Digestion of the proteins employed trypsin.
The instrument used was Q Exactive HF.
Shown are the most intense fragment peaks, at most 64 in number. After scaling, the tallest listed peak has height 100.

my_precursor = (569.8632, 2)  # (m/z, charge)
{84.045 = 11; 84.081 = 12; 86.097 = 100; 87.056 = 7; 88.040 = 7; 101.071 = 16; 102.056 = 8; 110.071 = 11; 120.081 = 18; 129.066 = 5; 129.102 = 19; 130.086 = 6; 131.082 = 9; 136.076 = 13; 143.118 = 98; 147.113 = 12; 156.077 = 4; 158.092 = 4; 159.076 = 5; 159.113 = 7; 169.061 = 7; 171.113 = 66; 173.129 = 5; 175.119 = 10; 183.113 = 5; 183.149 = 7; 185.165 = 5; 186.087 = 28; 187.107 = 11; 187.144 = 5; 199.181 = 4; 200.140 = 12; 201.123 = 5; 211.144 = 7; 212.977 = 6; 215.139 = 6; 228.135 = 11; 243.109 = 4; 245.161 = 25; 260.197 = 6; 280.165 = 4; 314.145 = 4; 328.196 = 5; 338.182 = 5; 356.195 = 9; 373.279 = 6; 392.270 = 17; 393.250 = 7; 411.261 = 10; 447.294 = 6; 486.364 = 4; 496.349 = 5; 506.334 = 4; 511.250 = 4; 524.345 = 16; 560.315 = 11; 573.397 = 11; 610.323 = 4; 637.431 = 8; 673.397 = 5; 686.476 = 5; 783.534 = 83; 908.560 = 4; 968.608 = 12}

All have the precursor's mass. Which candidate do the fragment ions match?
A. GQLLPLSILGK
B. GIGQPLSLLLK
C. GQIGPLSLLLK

B, namely GIGQPLSLLLK. Totals of matched b and y ions: 2 for A, 12 for B and 10 for C.

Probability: 99%
Labelled peaks: 86.097 -> imm L/I; 143.118 -> a_2; 783.534 -> y_7; 171.113 -> b_2; 186.087 -> int. GQ; 129.102 -> y_1-18; 392.270 -> y_7(2+); 524.345 -> int. PLSLL; 101.071 -> imm Q; 968.608 -> y_9; 147.113 -> y_1; 84.081 -> imm K-17; 200.140 -> a_3; 228.135 -> b_3; 84.045 -> imm Q-17; 573.397 -> y_5; 411.261 -> int. PLSL; 356.195 -> b_4; 637.431 -> int. PLSLLL; 183.149 -> int. PL-28; 211.144 -> int. PL; 373.279 -> y_3; 260.197 -> y_2; 447.294 -> y_8-18(2+); 130.086 -> y_1-17; 173.129 -> int. LS-28; 201.123 -> int. LS; 183.113 -> int. LS-18; 338.182 -> b_4-18; 328.196 -> a_4; 686.476 -> y_6; 158.092 -> int. GQ-28; 486.364 -> y_4